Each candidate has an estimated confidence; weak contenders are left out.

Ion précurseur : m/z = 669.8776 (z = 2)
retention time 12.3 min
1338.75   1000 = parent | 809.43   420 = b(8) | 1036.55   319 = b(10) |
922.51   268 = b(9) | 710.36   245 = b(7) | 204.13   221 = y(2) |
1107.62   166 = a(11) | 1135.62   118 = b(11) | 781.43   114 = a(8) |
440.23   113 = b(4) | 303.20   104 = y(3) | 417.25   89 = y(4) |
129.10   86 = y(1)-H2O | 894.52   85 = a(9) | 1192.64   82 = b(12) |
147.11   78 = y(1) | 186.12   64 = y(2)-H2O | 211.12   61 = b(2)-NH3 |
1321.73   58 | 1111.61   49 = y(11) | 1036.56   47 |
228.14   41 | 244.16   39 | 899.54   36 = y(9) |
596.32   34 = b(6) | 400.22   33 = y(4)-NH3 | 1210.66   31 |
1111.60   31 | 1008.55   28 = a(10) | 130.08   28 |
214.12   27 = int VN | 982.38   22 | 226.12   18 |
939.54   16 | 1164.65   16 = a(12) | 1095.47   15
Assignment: ARPDGVNVINVGK (99%)
Calculated mass: 1337.7415 Da; Share of listed intensity explained: 92%; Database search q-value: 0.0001

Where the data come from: Protease for the digest: trypsin.